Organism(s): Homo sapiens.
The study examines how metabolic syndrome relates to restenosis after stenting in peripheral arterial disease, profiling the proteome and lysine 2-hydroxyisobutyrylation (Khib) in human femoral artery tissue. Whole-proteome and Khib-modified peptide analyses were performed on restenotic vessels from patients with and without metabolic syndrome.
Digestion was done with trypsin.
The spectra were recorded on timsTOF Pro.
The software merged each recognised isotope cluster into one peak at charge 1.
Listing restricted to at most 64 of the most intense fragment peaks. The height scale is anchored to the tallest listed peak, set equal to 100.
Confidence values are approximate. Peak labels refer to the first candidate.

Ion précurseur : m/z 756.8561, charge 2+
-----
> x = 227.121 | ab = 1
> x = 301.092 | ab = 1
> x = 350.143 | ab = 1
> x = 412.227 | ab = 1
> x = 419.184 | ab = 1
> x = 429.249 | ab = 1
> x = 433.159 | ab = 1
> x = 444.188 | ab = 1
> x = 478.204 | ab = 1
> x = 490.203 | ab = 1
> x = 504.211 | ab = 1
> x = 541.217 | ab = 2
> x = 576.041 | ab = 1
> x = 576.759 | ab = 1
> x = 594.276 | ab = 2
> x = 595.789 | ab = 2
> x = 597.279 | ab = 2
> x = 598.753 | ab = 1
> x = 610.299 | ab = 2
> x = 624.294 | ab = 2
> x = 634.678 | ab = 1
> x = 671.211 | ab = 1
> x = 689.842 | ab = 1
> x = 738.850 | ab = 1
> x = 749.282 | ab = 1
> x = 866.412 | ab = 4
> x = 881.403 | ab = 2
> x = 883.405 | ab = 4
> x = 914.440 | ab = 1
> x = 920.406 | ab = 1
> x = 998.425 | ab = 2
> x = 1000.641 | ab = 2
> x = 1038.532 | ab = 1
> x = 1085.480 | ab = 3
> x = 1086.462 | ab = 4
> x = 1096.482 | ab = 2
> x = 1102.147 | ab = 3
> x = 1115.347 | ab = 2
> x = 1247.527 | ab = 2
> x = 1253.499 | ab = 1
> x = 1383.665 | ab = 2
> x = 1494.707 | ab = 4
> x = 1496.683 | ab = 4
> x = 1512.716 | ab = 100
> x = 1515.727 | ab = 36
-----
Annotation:
597.279,y4
883.405,y7 +TGQ
998.425,y8 +D
1085.480,y9 +S
1512.716,precursor
Leading candidate: KAEVSDTGQYVC[+57.0215]R (confidence 90%)
PTMs: carbamidomethylation on C12
Bonds covered: 4 of 12
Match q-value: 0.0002
Protein match: Hemicentin-1 (HMCN1, Q96RW7)
Species: Homo sapiens
Observed mass: 1511.698 Da
Order taken from the database: K1-V4, T7-Q9, Y10-R13